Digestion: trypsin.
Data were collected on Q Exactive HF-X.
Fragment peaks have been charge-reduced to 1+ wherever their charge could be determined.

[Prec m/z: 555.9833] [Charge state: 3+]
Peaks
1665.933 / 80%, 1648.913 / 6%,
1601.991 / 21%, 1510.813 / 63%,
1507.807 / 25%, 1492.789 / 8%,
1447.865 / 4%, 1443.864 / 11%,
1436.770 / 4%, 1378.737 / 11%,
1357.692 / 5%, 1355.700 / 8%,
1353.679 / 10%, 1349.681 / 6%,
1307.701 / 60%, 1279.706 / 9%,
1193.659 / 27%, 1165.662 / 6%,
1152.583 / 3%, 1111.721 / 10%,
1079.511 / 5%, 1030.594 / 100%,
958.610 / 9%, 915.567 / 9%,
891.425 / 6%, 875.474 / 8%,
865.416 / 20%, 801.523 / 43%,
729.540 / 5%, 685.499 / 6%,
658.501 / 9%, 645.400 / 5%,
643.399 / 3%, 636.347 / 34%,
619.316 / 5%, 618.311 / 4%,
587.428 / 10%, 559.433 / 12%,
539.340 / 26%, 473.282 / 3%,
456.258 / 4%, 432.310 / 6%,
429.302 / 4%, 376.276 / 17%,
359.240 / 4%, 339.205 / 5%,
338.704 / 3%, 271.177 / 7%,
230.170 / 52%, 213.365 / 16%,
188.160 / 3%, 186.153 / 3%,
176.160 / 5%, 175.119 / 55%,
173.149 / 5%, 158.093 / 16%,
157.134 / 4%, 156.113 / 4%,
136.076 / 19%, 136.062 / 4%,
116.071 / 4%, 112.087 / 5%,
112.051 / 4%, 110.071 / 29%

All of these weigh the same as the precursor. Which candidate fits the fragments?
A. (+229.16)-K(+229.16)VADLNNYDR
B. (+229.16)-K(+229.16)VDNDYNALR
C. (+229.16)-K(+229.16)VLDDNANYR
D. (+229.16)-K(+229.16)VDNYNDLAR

The answer is B, (+229.16)-K(+229.16)VDNDYNALR.

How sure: almost certain
Identified fragments: 175.119 y_1 +R; 359.240 y_3 +AL; 473.282 y_4 +N; 636.347 y_5 +Y; 865.416 y_7 +ND; 1079.511 y_9 +VD; 587.428 b_1 +(+229.16)-K(+229.16); 801.523 b_3 +VD; 915.567 b_4 +N; 1030.594 b_5 +D; 1193.659 b_6 +Y; 1307.701 b_7 +N; 1378.737 b_8 +A; 158.093 y_1-NH3; 271.177 y_2-NH3; 456.258 y_4-NH3; 619.316 y_5-NH3; 559.433 a_1; 658.501 a_2; 1165.662 a_6; 1279.706 a_7; 1665.933 p; 112.087 immonium R-NH3; 136.076 immonium Y; 230.170 tag ion